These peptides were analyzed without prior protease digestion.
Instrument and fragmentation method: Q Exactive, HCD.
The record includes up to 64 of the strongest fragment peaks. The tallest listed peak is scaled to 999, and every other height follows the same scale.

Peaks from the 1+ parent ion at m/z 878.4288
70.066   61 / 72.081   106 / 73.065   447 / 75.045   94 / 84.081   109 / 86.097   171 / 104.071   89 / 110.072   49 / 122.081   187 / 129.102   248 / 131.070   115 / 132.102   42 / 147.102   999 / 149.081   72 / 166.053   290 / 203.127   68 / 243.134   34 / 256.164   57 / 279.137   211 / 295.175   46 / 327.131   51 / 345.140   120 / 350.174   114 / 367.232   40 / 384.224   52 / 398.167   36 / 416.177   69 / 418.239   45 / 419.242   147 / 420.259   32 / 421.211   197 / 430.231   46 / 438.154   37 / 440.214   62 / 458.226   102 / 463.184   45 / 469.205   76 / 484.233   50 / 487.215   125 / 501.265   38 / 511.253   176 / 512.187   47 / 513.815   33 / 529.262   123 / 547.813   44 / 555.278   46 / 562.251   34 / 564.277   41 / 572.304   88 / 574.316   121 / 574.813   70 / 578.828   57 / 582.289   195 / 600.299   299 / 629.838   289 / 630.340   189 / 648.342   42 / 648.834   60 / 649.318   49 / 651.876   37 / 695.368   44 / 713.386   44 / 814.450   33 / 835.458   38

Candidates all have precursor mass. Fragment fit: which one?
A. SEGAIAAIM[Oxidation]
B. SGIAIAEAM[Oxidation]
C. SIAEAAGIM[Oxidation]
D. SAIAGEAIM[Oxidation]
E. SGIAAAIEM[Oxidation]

Choose A, SEGAIAAIM[Oxidation]. Matched b and y ions: 9 for A, 2 for B, 4 for C, 6 for D and 2 for E.

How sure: almost certain, 99%
Fragment assignments:
166.053,y1
279.137,y2
350.174,y3
421.211,y4
345.140,b4
458.226,b5
529.262,b6
600.299,b7
713.386,b8
327.131,b4-H2O
440.214,b5-H2O
511.253,b6-H2O
582.289,b7-H2O
695.368,b8-H2O
430.231,a5
501.265,a6
572.304,a7
256.164,int. AIA
86.097,immonium L/I